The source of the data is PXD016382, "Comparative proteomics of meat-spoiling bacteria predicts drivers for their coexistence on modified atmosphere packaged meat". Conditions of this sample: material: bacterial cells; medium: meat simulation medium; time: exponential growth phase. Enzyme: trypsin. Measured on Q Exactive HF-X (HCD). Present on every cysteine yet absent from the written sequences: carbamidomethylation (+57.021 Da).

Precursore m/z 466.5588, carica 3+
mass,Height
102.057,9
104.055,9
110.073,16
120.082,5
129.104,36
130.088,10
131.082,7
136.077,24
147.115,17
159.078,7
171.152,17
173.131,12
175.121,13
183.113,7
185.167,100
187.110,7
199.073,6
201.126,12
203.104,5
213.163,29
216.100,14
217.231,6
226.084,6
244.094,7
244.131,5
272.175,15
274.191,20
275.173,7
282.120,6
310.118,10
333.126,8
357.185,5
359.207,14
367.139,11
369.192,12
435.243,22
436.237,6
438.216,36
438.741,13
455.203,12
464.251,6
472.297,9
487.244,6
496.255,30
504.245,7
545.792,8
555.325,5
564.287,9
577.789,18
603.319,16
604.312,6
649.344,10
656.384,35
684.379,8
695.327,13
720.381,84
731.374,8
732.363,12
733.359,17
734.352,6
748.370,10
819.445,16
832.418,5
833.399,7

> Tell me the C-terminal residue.
R, arginine.

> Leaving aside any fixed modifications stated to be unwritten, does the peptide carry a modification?
Yes, oxidation on M7.

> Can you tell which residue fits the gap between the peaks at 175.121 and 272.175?
The separation is 97.054, consistent with proline (P) at residue mass 97.053.

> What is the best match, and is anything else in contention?
NEYDKEM[Oxidation]LSPR (confident)

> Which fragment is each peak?
175.121: y1, 272.175: y2, 359.207: y3, 472.297: y4, 748.370: y6, 438.741: y7^2+, 496.255: y8^2+, 577.789: y9^2+, 244.094: b2, 684.379: y6-64, 487.244: y8-18^2+, 226.084: b2-18, 216.100: a2, 102.057: Imm-E, 104.055: Imm-M, 136.077: Imm-Y

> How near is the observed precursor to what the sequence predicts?
The error is +18.1 ppm relative to the theoretical m/z of 466.5504.

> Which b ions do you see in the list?
b2.

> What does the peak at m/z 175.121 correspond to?
m/z 175.121 corresponds to y1, i.e. the last residue (R), charge 1+.

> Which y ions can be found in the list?
y1, y2, y3, y4, y6, y7, y8 and y9.